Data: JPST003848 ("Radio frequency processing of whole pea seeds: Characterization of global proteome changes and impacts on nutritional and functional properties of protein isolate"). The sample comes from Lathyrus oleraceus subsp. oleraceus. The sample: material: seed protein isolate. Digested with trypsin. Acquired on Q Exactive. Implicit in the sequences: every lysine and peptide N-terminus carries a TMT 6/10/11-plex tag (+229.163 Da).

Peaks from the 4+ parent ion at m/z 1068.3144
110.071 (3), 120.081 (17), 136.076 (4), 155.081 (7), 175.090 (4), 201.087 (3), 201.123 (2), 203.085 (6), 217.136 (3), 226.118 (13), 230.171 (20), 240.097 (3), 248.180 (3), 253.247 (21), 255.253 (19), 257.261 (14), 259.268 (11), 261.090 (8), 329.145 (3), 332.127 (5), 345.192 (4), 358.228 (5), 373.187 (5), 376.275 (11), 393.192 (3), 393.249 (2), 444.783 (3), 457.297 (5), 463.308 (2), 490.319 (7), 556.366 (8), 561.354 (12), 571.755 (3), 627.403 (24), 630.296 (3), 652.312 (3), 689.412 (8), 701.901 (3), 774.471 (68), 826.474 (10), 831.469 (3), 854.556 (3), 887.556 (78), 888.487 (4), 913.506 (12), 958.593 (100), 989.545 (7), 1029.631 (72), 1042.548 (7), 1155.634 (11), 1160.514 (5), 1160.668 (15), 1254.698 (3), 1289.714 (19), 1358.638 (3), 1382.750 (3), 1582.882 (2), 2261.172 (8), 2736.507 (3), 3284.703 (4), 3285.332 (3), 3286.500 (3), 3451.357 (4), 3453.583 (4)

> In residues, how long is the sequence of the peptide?
The peptide is 35 residues long.

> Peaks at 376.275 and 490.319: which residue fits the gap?
gap=114.044; residue=asparagine (N); residue mass=114.043

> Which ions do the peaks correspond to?
376.28 -> y1; 490.32 -> y2; 561.35 -> y3; 689.41 -> y4; 826.47 -> y5; 913.51 -> y6; 1042.55 -> y7; 1155.63 -> y8; 1254.70 -> y9; 1382.75 -> y10; 1582.88 -> y12; 358.23 -> b1; 457.30 -> b2; 556.37 -> b3; 627.40 -> b4; 774.47 -> b5; 887.56 -> b6; 958.59 -> b7; 1029.63 -> b8; 1160.67 -> b9; 1289.71 -> b10; 155.08 -> int(PG); 175.09 -> int(AM-CO); 201.09 -> int(AE); 201.12 -> int(SL); 203.09 -> int(AM); 226.12 -> int(PGA); 261.09 -> int(ME); 329.15 -> int(AEQ); 332.13 -> int(AME); 373.19 -> int(QFP); 110.07 -> imm(H); 120.08 -> imm(F); 136.08 -> imm(Y); 230.17 -> tag ion

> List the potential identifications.
QVVAFLAAMEIMAEQFPGAFSGYSLQVLESHQANK (99%)

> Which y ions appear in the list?
y1, y2, y3, y4, y5, y6, y7, y8, y9, y10 and y12.

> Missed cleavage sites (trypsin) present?
No.